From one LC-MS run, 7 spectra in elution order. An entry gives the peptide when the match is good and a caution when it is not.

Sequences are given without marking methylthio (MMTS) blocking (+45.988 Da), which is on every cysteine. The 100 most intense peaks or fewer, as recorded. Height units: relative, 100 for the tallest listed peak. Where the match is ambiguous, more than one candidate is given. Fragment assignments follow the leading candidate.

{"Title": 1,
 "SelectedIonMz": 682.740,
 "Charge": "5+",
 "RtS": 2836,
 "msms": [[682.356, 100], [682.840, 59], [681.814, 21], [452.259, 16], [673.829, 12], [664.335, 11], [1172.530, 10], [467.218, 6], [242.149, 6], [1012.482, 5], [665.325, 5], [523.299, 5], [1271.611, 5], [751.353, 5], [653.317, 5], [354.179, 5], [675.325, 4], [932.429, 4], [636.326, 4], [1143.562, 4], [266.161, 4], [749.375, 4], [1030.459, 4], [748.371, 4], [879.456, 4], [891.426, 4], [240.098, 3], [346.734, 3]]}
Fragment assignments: 452.259 is y4, 1172.530 is b10, 242.149 is b2, 1012.482 is y17²⁺, 523.299 is y5, 1271.611 is b11, 354.179 is int(PQQ), 675.325 is y17³⁺, 266.161 is y2-H2O, 749.375 is y7-NH3 13C, 748.371 is y7-NH3, 891.426 is y15-NH3²⁺
Best candidate: LQEQEKESAEVLPQQQQQHQQQNQAPAHK selected as M+2
Confidence in the match: uncertain, 60%

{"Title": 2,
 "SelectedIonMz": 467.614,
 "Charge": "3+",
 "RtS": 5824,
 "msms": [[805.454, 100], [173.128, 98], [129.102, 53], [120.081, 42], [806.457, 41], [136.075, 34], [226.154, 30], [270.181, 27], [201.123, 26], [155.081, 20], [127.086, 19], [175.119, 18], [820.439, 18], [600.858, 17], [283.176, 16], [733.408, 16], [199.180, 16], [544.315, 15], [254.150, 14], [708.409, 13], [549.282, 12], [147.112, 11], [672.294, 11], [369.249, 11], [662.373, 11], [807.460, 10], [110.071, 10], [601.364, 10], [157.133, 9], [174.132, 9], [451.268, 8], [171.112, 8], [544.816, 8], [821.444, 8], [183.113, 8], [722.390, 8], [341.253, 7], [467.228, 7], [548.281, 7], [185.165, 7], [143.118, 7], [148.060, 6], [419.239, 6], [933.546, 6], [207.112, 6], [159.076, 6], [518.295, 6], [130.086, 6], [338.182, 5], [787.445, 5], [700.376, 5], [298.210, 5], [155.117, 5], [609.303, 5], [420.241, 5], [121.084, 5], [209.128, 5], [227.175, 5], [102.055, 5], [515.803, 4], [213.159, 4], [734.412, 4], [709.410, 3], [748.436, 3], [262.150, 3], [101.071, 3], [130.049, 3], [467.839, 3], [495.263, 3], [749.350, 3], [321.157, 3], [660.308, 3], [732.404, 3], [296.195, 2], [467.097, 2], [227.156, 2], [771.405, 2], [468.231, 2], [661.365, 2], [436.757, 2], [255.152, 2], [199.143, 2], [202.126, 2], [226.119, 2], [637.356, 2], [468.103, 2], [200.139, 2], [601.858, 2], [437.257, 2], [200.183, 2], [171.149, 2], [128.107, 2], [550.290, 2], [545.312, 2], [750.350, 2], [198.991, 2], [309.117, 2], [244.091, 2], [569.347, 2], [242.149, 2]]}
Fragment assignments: 805.454 is y7, 173.128 is a2, 806.457 is y7 13C, 136.075 is Imm-Y, 226.154 is int(PK), 201.123 is b2, 155.081 is int(GP), 127.086 is int(GP-CO), 175.119 is y1, 600.858 is y11²⁺, 283.176 is int(GPK), 199.180 is int(LI-CO), 544.315 is y10²⁺, 708.409 is y6, 807.460 is y7 13C2, 601.364 is y11²⁺ 13C, 174.132 is a2 13C, 451.268 is y3, 171.112 is int(IG), 544.816 is y10²⁺ 13C, 183.113 is b2-H2O, 143.118 is int(IG-CO), 419.239 is b9²⁺, 933.546 is y8, 338.182 is y2, 787.445 is y7-H2O, 227.175 is int(LI), 515.803 is y9²⁺, 709.410 is y6 13C, 321.157 is y2-NH3, 296.195 is b3-H2O, 227.156 is int(PK) 13C, 202.126 is b2 13C, 200.183 is int(LI-CO) 13C, 545.312 is y10²⁺ 13C2
Best candidate: SLIGPKPGSILYR
Confidence in the match: secure, 99%
Backbone bonds with an ion: 10 of 12; Specificity: one end was not made by the enzyme; Stretches of unproven order: S1-L2, G8-S9

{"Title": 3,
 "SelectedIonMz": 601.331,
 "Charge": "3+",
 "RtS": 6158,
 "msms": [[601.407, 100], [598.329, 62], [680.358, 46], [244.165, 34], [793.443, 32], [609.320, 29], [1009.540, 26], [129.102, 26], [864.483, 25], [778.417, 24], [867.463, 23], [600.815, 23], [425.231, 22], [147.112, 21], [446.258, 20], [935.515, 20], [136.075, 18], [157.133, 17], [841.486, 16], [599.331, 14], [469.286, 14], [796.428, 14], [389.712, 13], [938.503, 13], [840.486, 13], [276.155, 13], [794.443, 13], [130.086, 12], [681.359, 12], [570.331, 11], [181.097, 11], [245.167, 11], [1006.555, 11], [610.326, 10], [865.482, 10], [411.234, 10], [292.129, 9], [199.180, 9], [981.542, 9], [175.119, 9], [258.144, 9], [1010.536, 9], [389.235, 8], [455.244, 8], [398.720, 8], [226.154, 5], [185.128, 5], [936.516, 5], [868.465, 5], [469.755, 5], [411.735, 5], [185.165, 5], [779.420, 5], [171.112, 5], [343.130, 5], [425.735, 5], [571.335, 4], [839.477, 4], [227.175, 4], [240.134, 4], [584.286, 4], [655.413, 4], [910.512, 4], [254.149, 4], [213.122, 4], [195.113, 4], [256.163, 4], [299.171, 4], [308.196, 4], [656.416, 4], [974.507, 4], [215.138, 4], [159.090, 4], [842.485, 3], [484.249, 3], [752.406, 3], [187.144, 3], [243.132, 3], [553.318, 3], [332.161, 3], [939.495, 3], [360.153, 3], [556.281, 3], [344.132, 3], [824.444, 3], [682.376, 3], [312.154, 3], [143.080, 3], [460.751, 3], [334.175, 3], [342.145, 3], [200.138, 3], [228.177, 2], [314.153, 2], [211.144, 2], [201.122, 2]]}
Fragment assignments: 598.329 is b5, 680.358 is y6, 793.443 is y7, 609.320 is y5, 1009.540 is b10, 129.102 is y1-H2O, 864.483 is y8, 778.417 is b7-H2O, 867.463 is b8, 425.231 is b8-H2O²⁺, 147.112 is y1, 446.258 is y4, 935.515 is y9, 136.075 is Imm-Y, 157.133 is int(AL-CO), 599.331 is b5 13C, 469.286 is b4, 796.428 is b7, 389.712 is b7-H2O²⁺, 938.503 is b9, 276.155 is y2, 794.443 is y7 13C, 130.086 is y1-NH3, 681.359 is y6 13C, 570.331 is a5, 1006.555 is y10, 610.326 is y5 13C, 865.482 is y8 13C, 292.129 is int(AYG), 981.542 is a10, 258.144 is y2-H2O, 1010.536 is b10 13C, 389.235 is y3, 398.720 is b7²⁺, 185.128 is int(AL), 936.516 is y9 13C, 868.465 is b8 13C, 469.755 is b9²⁺, 779.420 is b7-H2O 13C, 171.112 is int(GL), 425.735 is b8-H2O²⁺ 13C, 571.335 is a5 13C, 910.512 is a9, 256.163 is int(AAL), 215.138 is int(LE-CO), 243.132 is int(LE), 143.080 is int(AA), 460.751 is b9-H2O²⁺, 334.175 is int(YGL)
Best candidate: RVVNEPTAAALAYGLEK
Confidence in the match: secure, 99%
Backbone bonds with an ion: 12 of 16; Specificity: one end was not made by the enzyme; Stretches of unproven order: R1-N4, P6-T7

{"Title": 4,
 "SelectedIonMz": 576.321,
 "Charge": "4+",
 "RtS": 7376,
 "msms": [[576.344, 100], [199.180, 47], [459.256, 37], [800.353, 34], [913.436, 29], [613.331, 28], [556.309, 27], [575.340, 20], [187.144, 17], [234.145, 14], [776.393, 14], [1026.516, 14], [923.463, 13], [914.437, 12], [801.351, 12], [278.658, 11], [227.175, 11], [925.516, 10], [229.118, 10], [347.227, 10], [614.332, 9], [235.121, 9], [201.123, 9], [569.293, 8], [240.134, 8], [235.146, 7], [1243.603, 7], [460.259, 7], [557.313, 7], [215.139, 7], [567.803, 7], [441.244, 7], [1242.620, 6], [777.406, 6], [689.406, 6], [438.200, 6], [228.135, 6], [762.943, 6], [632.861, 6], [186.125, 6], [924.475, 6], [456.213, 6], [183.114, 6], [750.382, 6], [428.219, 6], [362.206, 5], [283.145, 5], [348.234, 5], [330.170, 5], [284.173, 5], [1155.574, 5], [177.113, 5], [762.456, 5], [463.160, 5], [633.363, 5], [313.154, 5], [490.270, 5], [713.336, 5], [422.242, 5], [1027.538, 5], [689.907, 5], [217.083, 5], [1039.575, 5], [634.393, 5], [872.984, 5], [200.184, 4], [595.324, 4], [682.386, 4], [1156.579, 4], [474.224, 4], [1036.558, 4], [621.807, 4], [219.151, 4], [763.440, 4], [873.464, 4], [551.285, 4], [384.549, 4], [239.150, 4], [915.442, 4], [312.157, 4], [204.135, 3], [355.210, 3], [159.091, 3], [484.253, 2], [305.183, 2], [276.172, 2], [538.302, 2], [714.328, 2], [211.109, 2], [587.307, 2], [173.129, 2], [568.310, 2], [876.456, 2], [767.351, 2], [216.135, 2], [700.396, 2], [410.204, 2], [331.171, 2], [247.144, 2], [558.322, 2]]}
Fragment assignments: 459.256 is y5, 613.331 is y7, 556.309 is y6, 776.393 is y8, 923.463 is y9, 278.658 is y6²⁺, 614.332 is y7 13C, 460.259 is y5 13C, 557.313 is y6 13C, 567.803 is b10-NH3²⁺, 441.244 is y5-H2O, 689.406 is b12²⁺, 762.943 is b13²⁺, 632.861 is b11²⁺, 186.125 is y2-H2O, 362.206 is y4, 633.363 is b11²⁺ 13C, 313.154 is int(PGTG), 490.270 is b4, 422.242 is b11³⁺, 689.907 is b12²⁺ 13C, 872.984 is b15²⁺, 595.324 is y7-H2O, 1036.558 is y10, 763.440 is b13²⁺ 13C, 384.549 is b10³⁺, 204.135 is y2, 305.183 is y3, 276.172 is b2, 538.302 is y6-H2O, 568.310 is b10-NH3²⁺ 13C, 410.204 is int(PPGTG), 558.322 is y6 13C2
Best candidate: KFVDEGKLPHLLFYGPPGTGK selected as M+2
Confidence in the match: secure, 99%
Backbone bonds with an ion: 12 of 20; Stretches of unproven order: K1-F2, V3-D4, E5-H10, G20-K21

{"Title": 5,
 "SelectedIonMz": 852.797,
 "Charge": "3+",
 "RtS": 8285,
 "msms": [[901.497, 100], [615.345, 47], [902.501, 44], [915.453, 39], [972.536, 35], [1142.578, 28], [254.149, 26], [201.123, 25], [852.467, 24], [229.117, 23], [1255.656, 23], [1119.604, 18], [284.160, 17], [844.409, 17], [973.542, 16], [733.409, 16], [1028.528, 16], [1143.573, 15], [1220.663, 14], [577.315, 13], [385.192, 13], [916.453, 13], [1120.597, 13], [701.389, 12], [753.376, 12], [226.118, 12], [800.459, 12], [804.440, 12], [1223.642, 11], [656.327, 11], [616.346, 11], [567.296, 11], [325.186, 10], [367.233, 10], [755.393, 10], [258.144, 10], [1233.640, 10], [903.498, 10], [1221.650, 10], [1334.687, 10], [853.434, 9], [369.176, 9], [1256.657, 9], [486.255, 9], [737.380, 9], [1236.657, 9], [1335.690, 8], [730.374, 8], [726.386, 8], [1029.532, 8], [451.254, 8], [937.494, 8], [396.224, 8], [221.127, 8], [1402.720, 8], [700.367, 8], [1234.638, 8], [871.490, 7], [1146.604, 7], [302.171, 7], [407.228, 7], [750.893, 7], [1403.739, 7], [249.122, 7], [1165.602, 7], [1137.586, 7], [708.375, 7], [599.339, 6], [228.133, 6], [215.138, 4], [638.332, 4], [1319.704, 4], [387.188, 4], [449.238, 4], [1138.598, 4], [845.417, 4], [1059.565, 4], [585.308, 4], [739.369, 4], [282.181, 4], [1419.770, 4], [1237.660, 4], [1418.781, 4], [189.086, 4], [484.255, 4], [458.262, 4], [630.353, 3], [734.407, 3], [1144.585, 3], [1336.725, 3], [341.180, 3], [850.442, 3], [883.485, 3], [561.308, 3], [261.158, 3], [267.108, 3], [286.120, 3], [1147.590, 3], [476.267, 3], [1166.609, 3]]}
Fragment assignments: 972.536 is y10, 1119.604 is b22²⁺, 973.542 is y10 13C, 1220.663 is b11, 701.389 is y7, 800.459 is y8, 1233.640 is y13, 1334.687 is y14, 1335.690 is y14 13C, 726.386 is b6, 1234.638 is y13 13C, 871.490 is y9, 1146.604 is y12, 708.375 is b6-H2O, 1059.565 is y11, 630.353 is y6, 561.308 is b10²⁺, 267.108 is b2
Best candidate: EHKFAIPAINVTSSSTAVAALEAAR selected as M+2
Confidence in the match: secure, 98%
Backbone bonds with an ion: 13 of 24; Stretches of unproven order: E1-H2, K3-I6, P7-N10, A20-E22, A23-R25

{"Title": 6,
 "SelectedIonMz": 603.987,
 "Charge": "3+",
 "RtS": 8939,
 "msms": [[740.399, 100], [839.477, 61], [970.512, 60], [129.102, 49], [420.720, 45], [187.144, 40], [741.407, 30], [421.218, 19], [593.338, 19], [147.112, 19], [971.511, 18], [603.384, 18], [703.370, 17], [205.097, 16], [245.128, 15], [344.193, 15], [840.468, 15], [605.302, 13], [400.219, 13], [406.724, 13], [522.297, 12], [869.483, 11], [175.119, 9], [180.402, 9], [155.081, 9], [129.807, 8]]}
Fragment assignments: 740.399 is y6, 839.477 is y7, 970.512 is y8, 420.720 is b8²⁺, 741.407 is y6 13C, 421.218 is b8²⁺ 13C, 593.338 is y5, 971.511 is y8 13C, 703.370 is b7, 205.097 is b2, 400.219 is int(GVKN(deam)), 522.297 is y4, 175.119 is y1
Best candidate: FGVKN(deam)GVHMVFASFIR
Confidence in the match: probable, 90%
Backbone bonds with an ion: 8 of 15; Stretches of unproven order: F1-G2, V3-V7, S13-I15

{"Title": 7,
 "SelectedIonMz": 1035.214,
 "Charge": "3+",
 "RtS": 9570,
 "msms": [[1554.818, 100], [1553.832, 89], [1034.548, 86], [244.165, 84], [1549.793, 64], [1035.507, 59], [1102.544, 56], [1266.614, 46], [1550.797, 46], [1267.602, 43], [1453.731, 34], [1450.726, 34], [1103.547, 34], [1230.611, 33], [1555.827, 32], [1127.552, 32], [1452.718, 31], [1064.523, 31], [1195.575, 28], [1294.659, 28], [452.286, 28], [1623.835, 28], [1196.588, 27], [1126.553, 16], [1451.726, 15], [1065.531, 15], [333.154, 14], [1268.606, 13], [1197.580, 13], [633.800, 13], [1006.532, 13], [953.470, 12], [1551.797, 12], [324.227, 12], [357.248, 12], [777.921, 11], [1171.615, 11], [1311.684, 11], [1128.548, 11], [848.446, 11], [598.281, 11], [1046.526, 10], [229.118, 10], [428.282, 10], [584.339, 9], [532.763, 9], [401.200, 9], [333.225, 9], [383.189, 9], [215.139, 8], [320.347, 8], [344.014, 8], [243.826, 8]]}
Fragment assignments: 1553.832 is y14, 244.165 is y2, 1549.793 is b15, 1102.544 is y10, 1266.614 is b12, 1550.797 is b15 13C, 1450.726 is b14, 1103.547 is y10 13C, 1230.611 is y11, 1064.523 is b10, 1195.575 is b11, 452.286 is int(PLIQ), 1196.588 is b11 13C, 1451.726 is b14 13C, 1065.531 is b10 13C, 633.800 is b12²⁺, 1551.797 is b15 13C2, 324.227 is int(PLI), 357.248 is y3, 1171.615 is b23-H2O²⁺, 848.446 is b8, 598.281 is b11²⁺, 1046.526 is b10-H2O, 428.282 is y4, 584.339 is b6, 532.763 is b10²⁺
Best candidate: KLGADVTYSEMALAVPLIQGTNSEWALPK selected as M+1
Confidence in the match: probable, 90%
Backbone bonds with an ion: 12 of 28; Stretches of unproven order: K1-V6, T7-Y8, S9-E10, L13-A14, P16-I18, G20-W25, P28-K29

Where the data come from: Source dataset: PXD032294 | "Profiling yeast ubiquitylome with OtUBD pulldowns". Material from Saccharomyces cerevisiae was analysed. Recorded for this sample: material: whole cell lysate, affinity pulldown eluate; medium: YPD; time: mid-exponential phase. Cleaved with trypsin. Spectra from Q Exactive.